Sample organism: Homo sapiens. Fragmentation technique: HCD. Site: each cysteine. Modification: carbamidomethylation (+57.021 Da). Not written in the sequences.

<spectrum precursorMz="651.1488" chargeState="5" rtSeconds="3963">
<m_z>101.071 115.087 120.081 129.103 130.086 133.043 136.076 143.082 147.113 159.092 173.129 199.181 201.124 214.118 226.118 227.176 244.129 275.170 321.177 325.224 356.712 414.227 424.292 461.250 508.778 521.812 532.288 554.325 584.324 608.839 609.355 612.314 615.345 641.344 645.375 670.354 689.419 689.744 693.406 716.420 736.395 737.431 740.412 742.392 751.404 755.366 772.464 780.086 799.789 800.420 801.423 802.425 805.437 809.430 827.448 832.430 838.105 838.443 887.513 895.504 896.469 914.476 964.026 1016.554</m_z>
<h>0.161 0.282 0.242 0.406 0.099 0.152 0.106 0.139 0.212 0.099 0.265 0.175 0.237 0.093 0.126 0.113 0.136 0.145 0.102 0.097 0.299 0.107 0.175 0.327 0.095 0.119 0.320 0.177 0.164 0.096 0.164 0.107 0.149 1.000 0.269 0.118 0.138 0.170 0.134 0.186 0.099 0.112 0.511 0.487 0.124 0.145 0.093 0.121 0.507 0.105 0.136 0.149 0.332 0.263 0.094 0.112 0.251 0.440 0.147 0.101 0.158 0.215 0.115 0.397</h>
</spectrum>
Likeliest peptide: KPVVCGVSSLGIDHTSLLGDTVEKIAWQKGG (90%)
Error: +1.7 ppm; Matched intensity: 44%; Backbone bonds with an ion: 12 of 30; Protein match: Folylpolyglutamate synthase, mitochondrial (FPGS, Q05932); Protein's organism: Homo sapiens
Explained peaks: y8 = 887.513 | y9 = 1016.554 | y9^2 = 508.778 | y11^2 = 608.839 | y14^2 = 751.404 | y21^3 = 742.392 | y22^3 = 780.086 | y24^3 = 838.105 | b3 = 325.224 | b4 = 424.292 | b5 = 584.324 | b6 = 641.344 | b6^2 = 321.177 | b7 = 740.412 | b8 = 827.448 | b8^2 = 414.227 | b9 = 914.476 | y3-17 = 244.129 | b8-18 = 809.430 | b9-18 = 896.469 | int. PVVCGV = 612.314 | Imm-Q = 101.071 | Imm-C(cam) = 133.043 | Imm-W = 159.092 | y24^3 iso1 = 838.443